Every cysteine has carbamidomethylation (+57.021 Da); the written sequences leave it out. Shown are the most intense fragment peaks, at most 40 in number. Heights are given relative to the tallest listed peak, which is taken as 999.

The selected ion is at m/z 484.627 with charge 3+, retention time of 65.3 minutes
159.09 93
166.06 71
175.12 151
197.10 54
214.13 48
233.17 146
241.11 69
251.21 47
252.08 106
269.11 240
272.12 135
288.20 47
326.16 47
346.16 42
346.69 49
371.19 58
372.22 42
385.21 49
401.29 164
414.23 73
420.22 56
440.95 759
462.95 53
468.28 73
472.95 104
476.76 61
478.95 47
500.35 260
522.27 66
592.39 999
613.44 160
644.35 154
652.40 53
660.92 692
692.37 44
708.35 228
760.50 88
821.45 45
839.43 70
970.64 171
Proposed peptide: MHGRPLFLVLIR
How sure: 99%
Share of listed intensity explained: 71%
Protein: Phosphorylase b kinase regulatory subunit beta (Phkb, Q7TSH2)
Species: Mus musculus
Peak labels:
159.09 93 ?
166.06 71 ?
175.12 151 y1
197.10 54 ?
214.13 48 int(GR)
233.17 146 ?
241.11 69 a2
251.21 47 ?
252.08 106 ?
269.11 240 b2
272.12 135 ?
288.20 47 y2
326.16 47 ?
346.16 42 ?
346.69 49 b6++
371.19 58 ?
372.22 42 ?
385.21 49 ?
401.29 164 y3
414.23 73 ?
420.22 56 b7++
440.95 759 y11+++
462.95 53 ?
468.28 73 ?
472.95 104 ?
476.76 61 b8++
478.95 47 precursor-NH3+++
500.35 260 y4
522.27 66 ?
592.39 999 y10++
613.44 160 y5
644.35 154 ?
652.40 53 y11-NH3++
660.92 692 y11++
692.37 44 b6
708.35 228 ?
760.50 88 y6
821.45 45 ?
839.43 70 b7
970.64 171 y8

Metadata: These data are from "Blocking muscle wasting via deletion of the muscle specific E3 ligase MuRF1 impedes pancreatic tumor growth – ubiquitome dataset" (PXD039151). The sample originates from Mus musculus. Recorded for this sample: material: tibialis anterior muscle (pooled); extract: diGly (K-ε-GG) ubiquitin remnant peptide enrichment. The protein sample was treated with trypsin for digestion. Data were collected with HCD fragmentation on Orbitrap Fusion Lumos.